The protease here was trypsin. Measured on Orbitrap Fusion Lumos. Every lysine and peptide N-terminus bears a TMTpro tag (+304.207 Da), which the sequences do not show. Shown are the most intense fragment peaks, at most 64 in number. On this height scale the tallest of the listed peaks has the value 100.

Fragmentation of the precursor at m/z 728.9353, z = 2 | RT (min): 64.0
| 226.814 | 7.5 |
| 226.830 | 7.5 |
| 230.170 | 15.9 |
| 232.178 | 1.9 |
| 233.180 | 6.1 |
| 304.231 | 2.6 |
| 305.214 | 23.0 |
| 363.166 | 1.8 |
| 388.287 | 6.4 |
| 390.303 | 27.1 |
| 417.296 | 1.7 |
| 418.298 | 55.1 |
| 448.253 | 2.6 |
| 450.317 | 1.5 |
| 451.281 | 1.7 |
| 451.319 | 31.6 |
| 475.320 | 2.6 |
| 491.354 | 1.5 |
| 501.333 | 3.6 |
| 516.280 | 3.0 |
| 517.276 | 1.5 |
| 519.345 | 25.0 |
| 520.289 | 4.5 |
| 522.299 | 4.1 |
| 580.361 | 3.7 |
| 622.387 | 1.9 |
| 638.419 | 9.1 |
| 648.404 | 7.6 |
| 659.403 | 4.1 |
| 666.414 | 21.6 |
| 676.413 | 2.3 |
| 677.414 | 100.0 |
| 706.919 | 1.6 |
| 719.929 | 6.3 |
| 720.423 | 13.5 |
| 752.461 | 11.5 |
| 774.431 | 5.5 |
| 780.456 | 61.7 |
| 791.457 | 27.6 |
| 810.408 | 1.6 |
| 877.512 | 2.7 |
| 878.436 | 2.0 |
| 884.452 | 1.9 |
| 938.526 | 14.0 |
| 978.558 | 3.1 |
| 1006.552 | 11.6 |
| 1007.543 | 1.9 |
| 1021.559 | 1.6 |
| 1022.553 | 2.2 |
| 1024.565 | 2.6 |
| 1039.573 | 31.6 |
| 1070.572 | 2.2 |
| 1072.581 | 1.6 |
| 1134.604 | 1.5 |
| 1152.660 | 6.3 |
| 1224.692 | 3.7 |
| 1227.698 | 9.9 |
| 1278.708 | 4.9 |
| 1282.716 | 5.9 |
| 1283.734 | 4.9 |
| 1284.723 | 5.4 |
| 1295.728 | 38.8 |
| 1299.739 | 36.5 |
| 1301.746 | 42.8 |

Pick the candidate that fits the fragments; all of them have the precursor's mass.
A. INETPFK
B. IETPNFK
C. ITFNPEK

ITFNPEK, option C. Count the b and y ions that match: 5 for A, 5 for B and 13 for C.

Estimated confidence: very strong
Fragment annotation:
- whole tag, 305.214
- TFN internal, 363.166
- a1+, 390.303
- b1+, 418.298
- y1+, 451.319
- a2+, 491.354
- b2-H2O+, 501.333
- b2+, 519.345
- y6++, 520.289
- y2+, 580.361
- a3+, 638.419
- b3-H2O+, 648.404
- y3-H2O+, 659.403
- b3+, 666.414
- y3+, 677.414
- prec-H2O++, 719.929
- prec-NH3++, 720.423
- a4+, 752.461
- y4-NH3+, 774.431
- b4+, 780.456
- y4+, 791.457
- b5+, 877.512
- y5+, 938.526
- a6+, 978.558
- b6+, 1006.552
- y6-H2O+, 1021.559
- y6-NH3+, 1022.553
- y6+, 1039.573